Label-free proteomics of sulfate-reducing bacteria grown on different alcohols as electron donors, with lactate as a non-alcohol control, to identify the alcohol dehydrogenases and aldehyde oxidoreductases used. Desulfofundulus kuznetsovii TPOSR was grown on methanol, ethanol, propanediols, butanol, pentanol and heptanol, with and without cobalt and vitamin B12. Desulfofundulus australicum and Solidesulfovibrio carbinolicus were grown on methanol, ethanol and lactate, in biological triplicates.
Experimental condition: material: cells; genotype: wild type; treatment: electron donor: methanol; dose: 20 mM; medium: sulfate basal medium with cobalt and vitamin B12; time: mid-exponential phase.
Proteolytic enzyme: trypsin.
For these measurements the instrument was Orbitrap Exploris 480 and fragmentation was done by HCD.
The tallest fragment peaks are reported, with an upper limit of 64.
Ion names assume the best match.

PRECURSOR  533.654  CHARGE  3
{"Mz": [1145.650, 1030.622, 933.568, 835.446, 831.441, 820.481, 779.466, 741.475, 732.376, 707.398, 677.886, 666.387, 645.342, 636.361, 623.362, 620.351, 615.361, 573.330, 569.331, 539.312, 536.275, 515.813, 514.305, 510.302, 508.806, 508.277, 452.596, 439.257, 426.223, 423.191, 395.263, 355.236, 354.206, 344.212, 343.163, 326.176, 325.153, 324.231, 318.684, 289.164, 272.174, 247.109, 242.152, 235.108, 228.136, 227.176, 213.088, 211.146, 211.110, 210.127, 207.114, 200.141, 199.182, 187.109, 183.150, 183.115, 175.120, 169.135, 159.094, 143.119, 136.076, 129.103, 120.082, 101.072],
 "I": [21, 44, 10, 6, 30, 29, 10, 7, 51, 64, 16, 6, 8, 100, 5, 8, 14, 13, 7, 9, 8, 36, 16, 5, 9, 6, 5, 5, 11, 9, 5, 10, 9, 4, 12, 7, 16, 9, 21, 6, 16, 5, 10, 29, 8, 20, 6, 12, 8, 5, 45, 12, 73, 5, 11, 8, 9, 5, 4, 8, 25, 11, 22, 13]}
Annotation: {"175.120": "y1 +R", "289.164": "y2 +N", "426.223": "y3 +H", "539.312": "y4 +L", "636.361": "y5 +P", "318.684": "y5++", "707.398": "y6 +A", "354.206": "y6++", "820.481": "y7 +L", "933.568": "y8 +L", "1030.622": "y9 +P", "515.813": "y9++", "1145.650": "y10 +D", "573.330": "y10++", "227.176": "b2 +II", "355.236": "b3 +Q", "569.331": "b5 +VD", "666.387": "b6 +P", "779.466": "b7 +L", "677.886": "y12-H2O++", "199.182": "a2", "183.150": "internal-PL-CO", "200.141": "internal-QV-CO", "211.146": "internal-PL", "213.088": "internal-DP", "228.136": "internal-QV", "242.152": "internal-IQ", "324.231": "internal-PLL", "326.176": "internal-DPL", "343.163": "internal-QVD", "439.257": "internal-DPLL", "101.072": "immonium Q"}
Assignment: IIQVDPLLAPLHNR
Est. probability: 0.99
Mods: none | Molecular formula: C73H123N21O19 | Calculated monoisotopic mass: 1597.9304 Da | Bond coverage: 12 of 13 | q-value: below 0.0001 | From protein: diguanylate cyclase (C3Y92_13185, A0A4P6HVH0) | Position in protein: 181-194 | Residues whose order the peaks leave open: none